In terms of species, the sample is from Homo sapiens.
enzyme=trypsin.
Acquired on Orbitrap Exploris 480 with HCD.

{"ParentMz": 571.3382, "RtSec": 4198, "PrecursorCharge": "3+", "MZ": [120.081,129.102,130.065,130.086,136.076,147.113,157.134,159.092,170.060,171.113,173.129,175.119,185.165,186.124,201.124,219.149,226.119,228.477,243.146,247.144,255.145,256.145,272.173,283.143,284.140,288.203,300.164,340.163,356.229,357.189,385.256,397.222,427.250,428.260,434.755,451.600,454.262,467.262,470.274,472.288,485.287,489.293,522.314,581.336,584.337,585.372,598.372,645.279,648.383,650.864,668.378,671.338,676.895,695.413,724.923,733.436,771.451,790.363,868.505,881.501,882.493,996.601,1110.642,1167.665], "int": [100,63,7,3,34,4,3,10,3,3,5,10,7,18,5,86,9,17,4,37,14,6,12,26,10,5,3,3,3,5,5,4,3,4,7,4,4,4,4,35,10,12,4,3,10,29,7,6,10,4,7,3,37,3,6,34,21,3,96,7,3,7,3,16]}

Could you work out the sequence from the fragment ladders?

In neutral form, the 3+ precursor at m/z 571.3382 has a mass of 1710.993 Da.

The y series is read from the C-terminus and starts from water plus a proton (19.018):
y1 175.119: +156.101 = R
y2 272.173: +97.054 = P
y3 385.256: +113.083 = L/I
y4 472.288: +87.032 = S
y5 585.372: +113.084 = L/I
y6 771.451: +186.079 = W
y7 868.505: +97.054 = P
y8 996.601: +128.096 = K
y9 1110.642: +114.041 = N
y10 1167.665: +57.023 = G
Mass difference, last y ion to MH+: 544.34 = an unresolved gap

Sequence with mass gaps: {544.34}GNKPWLSLPR. L stands for leucine or isoleucine, which have the same mass.

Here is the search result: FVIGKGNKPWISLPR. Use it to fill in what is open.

544.34 Da is FVIGK, whose residues add up to 544.337.
Its calculated mass is 1710.993 Da, and the precursor gives 1710.993.

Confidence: 0.99
Fragment annotation: 175.12 = y1 | 272.17 = y2 | 385.26 = y3 | 472.29 = y4 | 585.37 = y5 | 771.45 = y6 | 868.51 = y7 | 434.76 = y7 2+ | 996.60 = y8 | 1110.64 = y9 | 1167.67 = y10 | 584.34 = y10 2+ | 648.38 = y11 2+ | 676.90 = y12 2+ | 451.60 = y12 3+ | 733.44 = y13 2+ | 489.29 = y13 3+ | 522.31 = y14 3+ | 247.14 = b2 | 255.15 = y2-NH3 | 668.38 = y12-NH3 2+ | 724.92 = y13-NH3 2+ | 219.15 = a2 | 171.11 = internal-IG | 173.13 = internal-IS-CO | 186.12 = internal-GK | 201.12 = internal-IS | 243.15 = internal-NK | 256.15 = internal-PW-CO | 284.14 = internal-PW | 300.16 = internal-KGN | 356.23 = internal-IGKG | 357.19 = internal-GKGN | 397.22 = internal-PWI | 428.26 = internal-KGNK | 120.08 = imm(F) | 159.09 = imm(W)